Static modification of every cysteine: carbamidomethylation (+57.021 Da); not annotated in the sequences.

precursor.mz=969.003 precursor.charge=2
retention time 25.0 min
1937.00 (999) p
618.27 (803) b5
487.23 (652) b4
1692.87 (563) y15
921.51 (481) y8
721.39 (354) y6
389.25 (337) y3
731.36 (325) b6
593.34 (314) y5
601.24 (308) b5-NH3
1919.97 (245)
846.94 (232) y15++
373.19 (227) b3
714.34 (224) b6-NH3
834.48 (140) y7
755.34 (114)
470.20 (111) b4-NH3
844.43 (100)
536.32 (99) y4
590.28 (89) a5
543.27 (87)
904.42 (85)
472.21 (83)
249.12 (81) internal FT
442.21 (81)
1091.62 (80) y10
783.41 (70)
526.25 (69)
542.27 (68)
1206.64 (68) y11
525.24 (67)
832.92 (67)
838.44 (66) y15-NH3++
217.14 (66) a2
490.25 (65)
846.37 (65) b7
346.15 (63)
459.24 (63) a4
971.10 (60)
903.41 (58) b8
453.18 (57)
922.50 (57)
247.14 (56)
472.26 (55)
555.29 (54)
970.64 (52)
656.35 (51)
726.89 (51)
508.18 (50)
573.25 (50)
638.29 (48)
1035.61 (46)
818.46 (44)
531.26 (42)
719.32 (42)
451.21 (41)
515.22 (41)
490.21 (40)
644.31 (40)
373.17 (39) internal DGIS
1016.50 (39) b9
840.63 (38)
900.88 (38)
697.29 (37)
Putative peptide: MIQNMIDGISLQGFTLR
Conf.: 99%
PTMs: none; Formula: C84H141N23O25S2; Theoretical neutral mass: 1935.9910 Da; Share of listed intensity explained: 75%; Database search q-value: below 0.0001; From protein: Putative uncharacterized protein YLR173W (YLR173W, Q06247); Protein positions: 279-295; Residues whose order the peaks leave open: M1-I2, T15-R17

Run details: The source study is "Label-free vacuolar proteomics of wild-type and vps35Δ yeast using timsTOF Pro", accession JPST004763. Organism(s): Saccharomyces cerevisiae. Conditions of this sample: strain: BY4741; material: isolated vacuoles; genotype: vps35 deletion; time: stationary phase. The peptides result from digestion with trypsin. Tandem mass spectra were obtained on timsTOF Pro.